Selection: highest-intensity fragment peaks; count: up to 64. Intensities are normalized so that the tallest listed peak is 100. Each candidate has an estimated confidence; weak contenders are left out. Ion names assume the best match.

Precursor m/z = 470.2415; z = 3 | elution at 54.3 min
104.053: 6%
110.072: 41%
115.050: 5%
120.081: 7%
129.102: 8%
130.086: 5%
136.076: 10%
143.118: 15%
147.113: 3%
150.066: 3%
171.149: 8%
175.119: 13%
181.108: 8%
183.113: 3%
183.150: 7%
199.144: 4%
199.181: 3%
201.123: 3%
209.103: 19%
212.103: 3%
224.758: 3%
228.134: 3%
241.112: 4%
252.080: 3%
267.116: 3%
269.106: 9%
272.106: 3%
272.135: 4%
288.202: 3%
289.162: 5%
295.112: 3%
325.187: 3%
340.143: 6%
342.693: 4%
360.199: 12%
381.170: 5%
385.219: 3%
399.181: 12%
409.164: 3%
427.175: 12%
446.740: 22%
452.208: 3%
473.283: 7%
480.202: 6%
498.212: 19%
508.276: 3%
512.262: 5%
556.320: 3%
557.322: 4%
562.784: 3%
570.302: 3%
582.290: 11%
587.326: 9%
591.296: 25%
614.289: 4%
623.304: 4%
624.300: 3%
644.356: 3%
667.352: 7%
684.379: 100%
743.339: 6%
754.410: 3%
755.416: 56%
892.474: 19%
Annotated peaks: 684.38 y6; 755.42 y7; 110.07 imm H; 591.30 y11^2; 446.74 y8^2; 892.47 y8; 209.10 internal-HA; 175.12 y1; 427.18 internal-GTMH; 360.20 y3; 582.29 y11-H2O^2; 269.11 internal-MH; 587.33 y5; 181.11 internal-HA-CO; 667.35 y6-NH3; 473.28 y4; 340.14 internal-MHA; 104.05 imm M; 512.26 y9^2; 289.16 y2; 115.05 b2; 342.69 y6^2; 241.11 internal-MH-CO; 272.14 y2-NH3; 212.10 internal-PN; 562.78 y10^2; 228.13 b3; 570.30 y5-NH3; 325.19 internal-PNL
Best hit: GGIGTMHAPNLANR
Estimated probability: 99%
Alternative assignments: -
Molecular formula: C58H97N21O18S
Precursor error: -1.0 ppm
Bonds covered: 12 of 13
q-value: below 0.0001
Precursor neutral mass: 1407.703 Da

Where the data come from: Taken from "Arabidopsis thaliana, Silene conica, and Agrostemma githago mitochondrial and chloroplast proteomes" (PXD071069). Sample conditions: organism: Arabidopsis thaliana; strain: Col-0; material: purified chloroplasts from rosette leaves; time: about 9 weeks after sowing; medium: potting mix, short day (10 h light); extract: PreOmics iST lysis, S-trap tryptic digest. Protein digestion was performed with trypsin. Spectra were acquired by HCD fragmentation; the instrument was Q Exactive HF.